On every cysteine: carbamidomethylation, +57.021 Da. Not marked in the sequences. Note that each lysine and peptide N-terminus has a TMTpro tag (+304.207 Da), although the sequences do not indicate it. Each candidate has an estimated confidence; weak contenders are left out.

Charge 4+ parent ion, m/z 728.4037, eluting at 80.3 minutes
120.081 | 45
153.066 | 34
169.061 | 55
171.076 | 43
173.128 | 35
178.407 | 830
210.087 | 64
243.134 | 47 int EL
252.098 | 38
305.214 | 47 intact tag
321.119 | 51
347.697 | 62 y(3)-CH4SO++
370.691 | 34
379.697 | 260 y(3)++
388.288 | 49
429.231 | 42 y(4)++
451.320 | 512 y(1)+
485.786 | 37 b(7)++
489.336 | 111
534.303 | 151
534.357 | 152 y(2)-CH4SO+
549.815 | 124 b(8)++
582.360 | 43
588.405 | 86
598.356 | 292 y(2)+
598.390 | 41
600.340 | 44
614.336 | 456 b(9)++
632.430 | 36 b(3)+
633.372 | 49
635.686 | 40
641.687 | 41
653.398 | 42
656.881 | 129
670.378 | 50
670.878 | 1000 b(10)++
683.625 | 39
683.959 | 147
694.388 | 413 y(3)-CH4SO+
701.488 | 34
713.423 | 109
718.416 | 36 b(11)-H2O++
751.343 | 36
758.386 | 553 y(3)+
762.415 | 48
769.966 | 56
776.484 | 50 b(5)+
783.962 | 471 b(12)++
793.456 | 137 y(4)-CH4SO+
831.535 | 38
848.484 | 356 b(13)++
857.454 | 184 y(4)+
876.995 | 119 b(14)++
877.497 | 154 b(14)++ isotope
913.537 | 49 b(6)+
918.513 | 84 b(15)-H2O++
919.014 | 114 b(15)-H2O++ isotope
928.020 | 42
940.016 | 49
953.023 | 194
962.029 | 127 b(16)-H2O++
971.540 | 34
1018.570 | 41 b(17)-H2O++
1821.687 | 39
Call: TLLGSHGQELLIEGTSLVCM[+15.9949]K [secure, 99%]
Modifications: oxidation on M20
Calculated monoisotopic mass: 2909.5851 Da
Error: +0.2 ppm
Explained intensity: 67%
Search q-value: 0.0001
From protein: Lipopolysaccharide-responsive and beige-like anchor protein (LRBA, P50851)
Protein positions: 1825-1845
Taxon: Homo sapiens
Precursor neutral mass: 2909.586 Da
Residues whose order the peaks leave open: T1-L3, G4-S5, T15-L17

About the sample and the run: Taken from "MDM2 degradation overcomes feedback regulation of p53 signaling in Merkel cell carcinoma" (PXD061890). The sample was sourced from Homo sapiens. The protease used was trypsin. Peptides were fragmented with HCD and the spectra were recorded on Orbitrap Fusion Lumos.